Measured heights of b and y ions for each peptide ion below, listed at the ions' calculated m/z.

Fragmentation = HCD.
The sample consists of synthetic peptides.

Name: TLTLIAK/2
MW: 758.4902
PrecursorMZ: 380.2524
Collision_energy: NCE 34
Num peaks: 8
147.113 50 y1
215.139 100 b2
218.150 73 y2
316.187 4 b3
331.234 42 y3
444.318 15 y4
545.366 43 y5
658.450 4 y6

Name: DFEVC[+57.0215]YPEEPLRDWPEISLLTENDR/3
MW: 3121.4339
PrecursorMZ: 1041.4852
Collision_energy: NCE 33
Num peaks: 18
175.119 40 y1
263.103 32 b2
392.145 34 b3
404.189 7 y3
474.243 18 y8++
491.214 7 b4
634.279 6 y5
747.363 11 y6
860.447 6 y7
918.898 5 b14++
947.479 18 y8
977.505 30 y16++
1155.074 100 y19++
1236.606 39 y20++
1286.659 17 y11
1316.621 49 y21++
1366.155 19 y22++
1472.738 11 y12

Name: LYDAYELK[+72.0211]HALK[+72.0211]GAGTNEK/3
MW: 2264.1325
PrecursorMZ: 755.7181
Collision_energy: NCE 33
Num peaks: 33
147.113 15 y1
276.155 14 y2
277.155 39 b2
390.198 17 y3
392.182 55 b3
438.725 5 y8++
463.219 11 b4
491.246 11 y4
548.267 36 y5
599.315 27 y11++
603.295 8 b9++
619.305 21 y6
626.282 2 b5
676.326 100 y7
699.373 13 y12++
755.915 22 y13++
820.436 23 y14++
876.442 54 y8
901.968 29 y15++
937.486 28 y16++
938.478 11 b16++
989.526 34 y9
995.000 76 y17++
995.499 78 b17++
1060.563 58 y10
1068.525 6 b8
1076.531 22 y18++
1197.622 65 y11
1205.584 5 b9
1276.621 13 b10
1389.705 5 b11
1397.738 17 y12
1510.822 4 y13

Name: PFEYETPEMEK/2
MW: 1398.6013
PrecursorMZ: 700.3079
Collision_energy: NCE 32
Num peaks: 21
147.113 56 y1
245.128 100 b2
276.155 24 y2
367.673 3 y6++
374.171 73 b3
407.196 29 y3
432.194 1 y7++
536.238 4 y4
537.234 14 b4
633.291 81 y5
651.782 5 y10++
666.277 15 b5
734.339 45 y6
767.325 8 b6
863.382 46 y7
864.377 9 b7
993.420 1 b8
1026.445 44 y8
1124.460 1 b9
1155.487 70 y9
1302.556 28 y10

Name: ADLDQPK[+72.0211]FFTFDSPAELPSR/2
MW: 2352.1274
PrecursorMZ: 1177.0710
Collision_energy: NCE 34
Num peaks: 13
175.119 48 y1
187.071 15 b2
359.204 67 y3
415.182 28 b4
472.288 43 y4
769.420 45 y7
856.452 100 y8
971.479 27 y9
1118.548 45 y10
1219.595 72 y11
1366.664 74 y12
1513.732 64 y13
1810.901 58 y15

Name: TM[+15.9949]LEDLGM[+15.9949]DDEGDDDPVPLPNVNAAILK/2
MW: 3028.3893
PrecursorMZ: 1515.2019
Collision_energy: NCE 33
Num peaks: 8
147.113 12 y1
249.090 33 b2
260.197 12 y2
606.244 18 b5
629.398 27 y6
939.562 91 y9
1149.699 100 y11
1345.820 26 y13